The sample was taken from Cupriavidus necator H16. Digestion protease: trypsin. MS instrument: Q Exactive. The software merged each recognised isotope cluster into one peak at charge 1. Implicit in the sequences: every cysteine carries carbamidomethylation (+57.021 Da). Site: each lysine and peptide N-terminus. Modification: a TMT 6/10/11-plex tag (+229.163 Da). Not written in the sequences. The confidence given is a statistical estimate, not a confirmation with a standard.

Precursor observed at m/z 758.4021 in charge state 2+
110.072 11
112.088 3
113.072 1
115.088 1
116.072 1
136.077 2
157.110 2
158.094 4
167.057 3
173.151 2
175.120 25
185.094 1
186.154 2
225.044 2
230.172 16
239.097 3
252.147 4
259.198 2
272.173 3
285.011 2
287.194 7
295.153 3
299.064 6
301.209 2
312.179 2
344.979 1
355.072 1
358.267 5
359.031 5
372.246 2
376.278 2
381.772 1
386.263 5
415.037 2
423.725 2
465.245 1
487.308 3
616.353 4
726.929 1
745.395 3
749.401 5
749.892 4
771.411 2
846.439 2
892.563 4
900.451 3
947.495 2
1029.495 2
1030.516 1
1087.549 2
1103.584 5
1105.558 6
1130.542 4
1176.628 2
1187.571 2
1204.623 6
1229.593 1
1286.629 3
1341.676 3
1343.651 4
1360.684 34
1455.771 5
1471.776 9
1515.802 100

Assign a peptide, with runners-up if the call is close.
#1 GVTEETTTGVHR - 0.99

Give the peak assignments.
175.120 y1 +R | 312.179 y2 +H | 771.411 y7 | 900.451 y8 +E | 1029.495 y9 +E | 1130.542 y10 +T | 1229.593 y11 +V | 287.194 b1 +G | 386.263 b2 +V | 487.308 b3 +T | 616.353 b4 +E | 745.395 b5 +E | 846.439 b6 +T | 947.495 b7 +T | 1105.558 b9 +TG | 1204.623 b10 +V | 1341.676 b11 +H | 157.110 y1-H2O | 158.094 y1-NH3 | 295.153 y2-NH3 | 1030.516 b8-H2O | 1087.549 b9-H2O | 259.198 a1 | 358.267 a2 | 1176.628 a10 | 749.401 parent-H2O^2+ | 749.892 parent-NH3^2+ | 1515.802 parent | 110.072 immonium H | 112.088 immonium R-NH3 | 230.172 intact tag

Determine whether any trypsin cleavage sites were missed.
The peptide contains none.

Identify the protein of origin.
Adenosylhomocysteinase (ahcY, Q0KF25), residues 192 to 203.

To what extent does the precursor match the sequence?
The calculated m/z comes out at 758.4019, for an error of +0.3 ppm.